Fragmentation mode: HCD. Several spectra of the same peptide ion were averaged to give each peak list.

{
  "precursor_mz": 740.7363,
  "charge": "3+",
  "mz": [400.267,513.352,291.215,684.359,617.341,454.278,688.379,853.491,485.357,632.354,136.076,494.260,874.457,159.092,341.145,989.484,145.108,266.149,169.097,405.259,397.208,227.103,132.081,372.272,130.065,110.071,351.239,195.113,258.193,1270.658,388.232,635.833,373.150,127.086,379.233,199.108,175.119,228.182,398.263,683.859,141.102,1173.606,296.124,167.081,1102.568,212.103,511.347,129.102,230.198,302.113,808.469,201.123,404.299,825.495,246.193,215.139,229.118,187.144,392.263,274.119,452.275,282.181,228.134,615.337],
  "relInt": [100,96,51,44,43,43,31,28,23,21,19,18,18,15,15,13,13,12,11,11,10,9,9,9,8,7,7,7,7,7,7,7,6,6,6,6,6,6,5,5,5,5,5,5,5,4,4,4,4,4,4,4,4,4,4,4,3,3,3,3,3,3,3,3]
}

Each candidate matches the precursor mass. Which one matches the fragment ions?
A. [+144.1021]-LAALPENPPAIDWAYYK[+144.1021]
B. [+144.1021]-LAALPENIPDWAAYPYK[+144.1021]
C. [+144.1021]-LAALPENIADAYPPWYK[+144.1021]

A. Ion types: b and y; matched: 15 for A, 7 for B and 7 for C.

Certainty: 0.99
Interpreted peaks: 400.267 b3+ | 513.352 b4+ | 291.215 y1+ | 684.359 y10++ | 617.341 y3+ | 454.278 y2+ | 688.379 y4+ | 853.491 b7+ | 485.357 a4+ | 136.076 imm(Y) | 494.260 internal PPAID | 874.457 y5+ | 159.092 imm(W) | 341.145 internal PEN | 989.484 y6+ | 145.108 cleaved tag | 266.149 internal PPA | 169.097 internal PA | 397.208 internal PAID | 227.103 internal PE | 372.272 a3+ | 195.113 internal PP | 258.193 b1+ | 1270.658 y9+ | 635.833 y9++ | 373.150 internal DWA | 379.233 internal PPAI | 199.108 internal PE-CO | 141.102 internal PA-CO | 1173.606 y8+ | 1102.568 y7+ | 212.103 internal NP | 230.198 a1+ | 302.113 internal DW | 201.123 internal ID-CO | 825.495 a7+ | 229.118 internal ID | 274.119 internal DW-CO | 282.181 internal ALP